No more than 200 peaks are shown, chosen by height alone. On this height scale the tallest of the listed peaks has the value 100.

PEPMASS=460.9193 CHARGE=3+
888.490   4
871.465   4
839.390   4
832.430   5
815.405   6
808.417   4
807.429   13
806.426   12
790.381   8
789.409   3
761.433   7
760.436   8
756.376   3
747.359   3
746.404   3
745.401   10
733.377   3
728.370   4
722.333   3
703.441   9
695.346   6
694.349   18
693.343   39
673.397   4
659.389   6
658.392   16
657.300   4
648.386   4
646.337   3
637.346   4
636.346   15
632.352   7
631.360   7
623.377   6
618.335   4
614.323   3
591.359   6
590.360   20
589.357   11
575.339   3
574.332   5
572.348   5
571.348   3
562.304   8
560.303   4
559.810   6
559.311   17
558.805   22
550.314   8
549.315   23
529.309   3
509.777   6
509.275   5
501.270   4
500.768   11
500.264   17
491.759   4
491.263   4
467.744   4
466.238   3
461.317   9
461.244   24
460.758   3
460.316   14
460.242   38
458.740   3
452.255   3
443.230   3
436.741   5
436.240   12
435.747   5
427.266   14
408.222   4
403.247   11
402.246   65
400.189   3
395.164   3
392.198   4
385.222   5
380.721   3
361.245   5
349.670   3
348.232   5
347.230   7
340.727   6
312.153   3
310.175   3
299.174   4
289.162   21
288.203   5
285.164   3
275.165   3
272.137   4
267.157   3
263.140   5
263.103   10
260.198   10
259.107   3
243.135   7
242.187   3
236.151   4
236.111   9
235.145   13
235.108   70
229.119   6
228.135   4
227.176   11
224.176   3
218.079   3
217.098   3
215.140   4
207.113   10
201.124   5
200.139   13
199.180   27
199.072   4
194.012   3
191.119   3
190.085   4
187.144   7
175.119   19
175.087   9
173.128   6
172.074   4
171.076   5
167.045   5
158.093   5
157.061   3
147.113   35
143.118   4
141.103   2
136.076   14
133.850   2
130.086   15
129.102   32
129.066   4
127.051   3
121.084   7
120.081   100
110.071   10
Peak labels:
* 120.081 = F immonium
* 121.084 = F immonium iso1
* 158.093 = y1-17
* 175.119 = y1
* 224.176 = b2-18
* 242.187 = b2
* 272.137 = y2-17
* 275.165 = y4(2+)
* 289.162 = y2
* 299.174 = internal-LNA
* 385.222 = y3-17
* 402.246 = y3
* 403.247 = y3 iso1
* 427.266 = b4
* 549.315 = y4
* 550.314 = y4 iso1
* 574.332 = b5
* 575.339 = b5 iso1
* 614.323 = b6-17
* 618.335 = y5-18
* 631.360 = b6
* 636.346 = y5
* 637.346 = y5 iso1
* 728.370 = b7-17
* 745.401 = b7
* 746.404 = b7 iso1
* 789.409 = y7-18
* 790.381 = y7-17
* 815.405 = b8-17
* 832.430 = b8
Proposed sequence: KLNAFGNSFLNR
Assignment confidence: 0.99
Modifications: none | Chemical formula: C62H97N19O17 | Precursor error: +3.7 ppm | Intensity explained: 29% | Bond coverage: 9 of 11 | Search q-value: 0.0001 | Stretches of unproven order: K1-L2, N3-A4
Likely interfering peptide: DFVEQHYVTLK (3+, m/z 460.24): y1 147.113, y2 260.198, b2 263.103, y3 361.245, y4 460.316, y5 623.377, y6 760.436, y7 888.490

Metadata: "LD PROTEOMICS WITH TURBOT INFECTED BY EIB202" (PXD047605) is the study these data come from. Sample species: Scophthalmus maximus. The sample: material: liver lipid droplets; time: 48 hours post-injection; treatment: PBS injection (control). Digestion: trypsin. MS2 spectra: HCD, acquired on Q Exactive HF.